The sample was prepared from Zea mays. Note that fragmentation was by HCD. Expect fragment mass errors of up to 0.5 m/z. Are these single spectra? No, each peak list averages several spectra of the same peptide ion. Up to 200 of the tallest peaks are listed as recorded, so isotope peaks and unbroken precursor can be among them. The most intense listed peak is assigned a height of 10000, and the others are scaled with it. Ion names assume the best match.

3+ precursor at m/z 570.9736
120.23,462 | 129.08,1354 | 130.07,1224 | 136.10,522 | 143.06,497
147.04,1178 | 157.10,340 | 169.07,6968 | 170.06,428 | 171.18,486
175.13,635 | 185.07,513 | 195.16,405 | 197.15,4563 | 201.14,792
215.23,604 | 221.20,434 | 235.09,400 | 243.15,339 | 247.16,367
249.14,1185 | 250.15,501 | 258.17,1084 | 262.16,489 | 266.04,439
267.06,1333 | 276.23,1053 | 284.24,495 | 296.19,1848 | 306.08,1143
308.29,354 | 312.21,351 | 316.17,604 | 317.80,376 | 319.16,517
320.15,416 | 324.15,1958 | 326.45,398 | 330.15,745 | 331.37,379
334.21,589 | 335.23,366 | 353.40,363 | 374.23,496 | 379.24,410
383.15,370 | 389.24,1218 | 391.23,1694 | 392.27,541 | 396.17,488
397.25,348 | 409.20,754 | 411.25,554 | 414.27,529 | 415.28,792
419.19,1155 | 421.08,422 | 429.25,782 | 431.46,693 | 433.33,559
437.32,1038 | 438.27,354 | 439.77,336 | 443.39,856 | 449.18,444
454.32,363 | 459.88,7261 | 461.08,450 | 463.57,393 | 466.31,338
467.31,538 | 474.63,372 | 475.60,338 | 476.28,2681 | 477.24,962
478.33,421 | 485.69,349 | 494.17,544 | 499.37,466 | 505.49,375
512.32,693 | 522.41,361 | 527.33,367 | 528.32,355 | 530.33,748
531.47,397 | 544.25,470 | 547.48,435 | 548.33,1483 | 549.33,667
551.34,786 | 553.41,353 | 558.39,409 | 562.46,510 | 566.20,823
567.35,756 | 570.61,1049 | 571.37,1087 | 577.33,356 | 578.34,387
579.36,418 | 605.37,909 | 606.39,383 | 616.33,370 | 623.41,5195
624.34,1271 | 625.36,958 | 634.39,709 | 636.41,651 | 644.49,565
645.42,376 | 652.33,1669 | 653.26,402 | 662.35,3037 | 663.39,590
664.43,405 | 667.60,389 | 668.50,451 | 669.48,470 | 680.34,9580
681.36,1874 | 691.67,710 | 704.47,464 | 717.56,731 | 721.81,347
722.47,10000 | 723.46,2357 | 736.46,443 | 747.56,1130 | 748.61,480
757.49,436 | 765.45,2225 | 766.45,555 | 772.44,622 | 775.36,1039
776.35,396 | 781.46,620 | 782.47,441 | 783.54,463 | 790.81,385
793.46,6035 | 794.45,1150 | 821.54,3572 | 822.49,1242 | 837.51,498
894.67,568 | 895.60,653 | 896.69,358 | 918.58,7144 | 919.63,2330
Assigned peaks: y1 = 147.04 | y2 = 276.23 | y3 = 389.24 | y4 = 476.28 | y5 = 623.41 | y6 = 722.47 | y7 = 821.54 | y8 = 918.58 | y8 2+ = 459.88 | b2 = 267.06 | b3 = 324.15 | b4 = 437.32 | b5 = 566.20 | b7 = 680.34 | b8 = 793.46 | y2-H2O = 258.17 | b2-H2O = 249.14 | b3-H2O = 306.08 | b4-H2O = 419.19 | b5-H2O = 548.33 | a3 = 296.19 | a7 = 652.33 | y5-H2O or b6-H2O = 605.37 | Imm-F = 120.23 | b4 13C = 438.27 | y4 13C = 477.24 | b5-H2O 13C = 549.33 | y5 13C = 624.34 | b7 13C = 681.36 | y6 13C = 723.46 | b8 13C = 794.45 | y7 13C = 822.49 | y8 13C = 919.63
Assignment: EHGIEGGIPVVFSLEK - 99%
Formula: C78H123N19O24
Calculated monoisotopic mass: 1709.8988 Da
Order taken from the database: E1-H2